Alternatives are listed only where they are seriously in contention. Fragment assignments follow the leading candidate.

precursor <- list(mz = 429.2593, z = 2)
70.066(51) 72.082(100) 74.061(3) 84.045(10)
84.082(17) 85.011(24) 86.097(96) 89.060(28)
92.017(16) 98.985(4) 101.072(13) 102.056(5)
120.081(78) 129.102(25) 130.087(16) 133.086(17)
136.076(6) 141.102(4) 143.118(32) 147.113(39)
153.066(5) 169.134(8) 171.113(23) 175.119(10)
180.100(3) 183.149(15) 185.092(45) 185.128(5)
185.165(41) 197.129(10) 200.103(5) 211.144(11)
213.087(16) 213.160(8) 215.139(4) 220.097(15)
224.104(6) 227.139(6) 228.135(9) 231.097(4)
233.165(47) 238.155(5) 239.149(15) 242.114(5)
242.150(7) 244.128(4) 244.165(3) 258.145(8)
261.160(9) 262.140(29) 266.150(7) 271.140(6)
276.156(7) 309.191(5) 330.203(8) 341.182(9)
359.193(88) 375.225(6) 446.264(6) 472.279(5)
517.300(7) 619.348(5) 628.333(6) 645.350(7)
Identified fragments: {"72.082": "imm(V)", "86.097": "imm(L/I)", "185.165": "a2", "147.113": "y1", "129.102": "y1-H2O", "84.082": "imm(K-NH3)", "130.087": "y1-NH3", "101.072": "imm(Q)", "84.045": "imm(E-H2O)", "258.145": "y2-H2O", "213.160": "b2", "276.156": "y2", "645.350": "y6", "242.150": "internal AAV", "517.300": "y5", "271.140": "internal QAA", "446.264": "y4", "628.333": "y6-NH3", "375.225": "y3", "102.056": "imm(E)"}
Best hit: VLQAAVEK
Reliability: 0.99
Theoretical neutral mass: 856.5018 Da; Precursor mass error: +2.6 ppm; Intensity explained: 38%; Bond coverage: 6 of 7; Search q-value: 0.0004; Measured neutral mass: 856.504 Da; Residues whose order the peaks leave open: V1-L2

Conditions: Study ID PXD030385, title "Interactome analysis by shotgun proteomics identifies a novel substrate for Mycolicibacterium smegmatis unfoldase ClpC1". The origin of the sample is Mycolicibacterium smegmatis MC2 155. The sample: strain: MC2155; treatment: anti-FLAG co-immunoprecipitation. The peptides come from proteins digested with trypsin. Spectrometer: Q Exactive.